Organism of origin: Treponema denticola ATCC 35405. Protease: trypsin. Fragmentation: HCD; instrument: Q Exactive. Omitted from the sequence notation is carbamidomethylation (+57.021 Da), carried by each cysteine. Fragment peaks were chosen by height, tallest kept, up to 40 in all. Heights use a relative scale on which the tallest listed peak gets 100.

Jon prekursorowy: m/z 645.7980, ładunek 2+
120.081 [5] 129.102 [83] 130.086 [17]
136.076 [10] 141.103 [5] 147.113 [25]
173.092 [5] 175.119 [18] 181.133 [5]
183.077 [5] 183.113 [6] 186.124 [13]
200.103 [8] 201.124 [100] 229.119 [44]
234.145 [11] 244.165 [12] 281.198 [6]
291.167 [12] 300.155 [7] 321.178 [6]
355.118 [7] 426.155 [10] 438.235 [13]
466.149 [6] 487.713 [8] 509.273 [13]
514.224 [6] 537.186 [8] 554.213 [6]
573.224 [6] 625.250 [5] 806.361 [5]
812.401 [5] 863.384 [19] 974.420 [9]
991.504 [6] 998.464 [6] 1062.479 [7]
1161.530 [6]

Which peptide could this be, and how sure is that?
{"DLAQGCHAFGSK": 0.99}

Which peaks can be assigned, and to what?
120.081 → imm. F
129.102 → y1-H2O
130.086 → y1-NH3
147.113 → y1
200.103 → int AQ
201.124 → a2
229.119 → b2
234.145 → y2
291.167 → y3
300.155 → b3
355.118 → int GCH
426.155 → int GCHA
438.235 → y4
487.713 → y9-NH3(2+)
509.273 → y5
806.361 → y7
863.384 → y8
974.420 → y9-NH3
1062.479 → y10

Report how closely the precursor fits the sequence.
Computed m/z 645.7984, giving -0.6 ppm error.

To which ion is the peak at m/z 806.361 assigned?
At m/z 806.361: y7, corresponding to the last 7 residues (CHAFGSK), charge 1+.

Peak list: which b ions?
b2 and b3.